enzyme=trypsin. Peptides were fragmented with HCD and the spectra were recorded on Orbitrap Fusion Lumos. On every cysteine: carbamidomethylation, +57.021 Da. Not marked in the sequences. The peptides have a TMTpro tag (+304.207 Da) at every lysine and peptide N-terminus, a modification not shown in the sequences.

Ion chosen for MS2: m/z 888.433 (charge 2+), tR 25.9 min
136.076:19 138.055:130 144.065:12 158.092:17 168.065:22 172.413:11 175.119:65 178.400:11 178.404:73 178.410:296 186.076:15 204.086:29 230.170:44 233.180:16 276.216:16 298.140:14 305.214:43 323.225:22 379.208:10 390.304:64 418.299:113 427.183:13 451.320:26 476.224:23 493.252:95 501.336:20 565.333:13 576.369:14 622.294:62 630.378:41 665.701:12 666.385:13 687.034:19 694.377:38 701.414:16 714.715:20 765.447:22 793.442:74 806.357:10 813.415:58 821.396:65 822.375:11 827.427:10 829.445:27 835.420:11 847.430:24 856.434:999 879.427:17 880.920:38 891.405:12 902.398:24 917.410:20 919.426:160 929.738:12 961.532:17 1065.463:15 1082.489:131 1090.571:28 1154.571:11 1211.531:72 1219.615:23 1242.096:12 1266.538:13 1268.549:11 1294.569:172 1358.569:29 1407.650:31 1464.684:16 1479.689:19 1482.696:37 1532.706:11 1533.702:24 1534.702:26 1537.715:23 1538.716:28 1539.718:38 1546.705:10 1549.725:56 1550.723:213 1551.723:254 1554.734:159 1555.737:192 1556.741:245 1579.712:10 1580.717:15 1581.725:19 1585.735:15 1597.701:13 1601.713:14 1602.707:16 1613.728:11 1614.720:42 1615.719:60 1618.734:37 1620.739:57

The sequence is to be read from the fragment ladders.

Neutral mass 1774.851 Da (precursor m/z 888.433, 2+).

y ions: C-terminus first, starting mass water plus a proton (19.018):
y1 175.119: +156.101 = R
y3 379.208: +204.089 = a gap that may be F + G (this step gives no order)
y4 493.252: +114.044 = N
y5 622.294: +129.042 = E
y7 822.375: +200.081 = a gap that may be A + E (this step gives no order)
y8 919.426: +97.051 = P
y9 1082.489: +163.063 = Y
y10 1211.531: +129.042 = E
y11 1358.569: +147.038 = M(+15.99)
MH+ minus the last y ion: 417.29 = L/I with the terminal +304.21

b series read N-terminus first; origin at a proton (1.007):
b1 418.299: +417.292 = L/I with the terminal +304.21
b2 565.333: +147.034 = M(+15.99)
b3 694.377: +129.044 = E
b 1154.571: +460.194 = an unresolved gap

What the steps support is LM(ox)EYP<200.081>EN<204.089>R; they leave the rest open. Read L as L or I.

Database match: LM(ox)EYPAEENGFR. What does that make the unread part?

AE weighs 200.080, for the gap of 200.081.
GF weighs 204.090, for the gap of 204.089.
The whole peptide comes to 1774.852 Da, against 1774.851 measured.

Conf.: 0.99
Labelled peaks: precursor-CH4SO++ 856.434 | y11-CH4SO 1294.569 | y8 919.426 | y9 1082.489 | b1 418.299 | y4 493.252 | b4-CH4SO 793.442 | y10 1211.531 | y1 175.119 | a1 390.304 | y5 622.294 | cleaved tag 305.214 | b3-CH4SO 630.378 | b3 694.377 | y11 1358.569 | b7-CH4SO 1090.571 | y8-NH3 902.398 | b8-CH4SO 1219.615 | y4-NH3 476.224 | b2-CH4SO 501.336 | Imm-Y 136.076 | y1-NH3 158.092 | b6-CH4SO 961.532 | precursor-H2O++ 879.427 | y9-NH3 1065.463 | a3 666.385 | b2 565.333 | b7 1154.571 | y7 822.375 | y3 379.208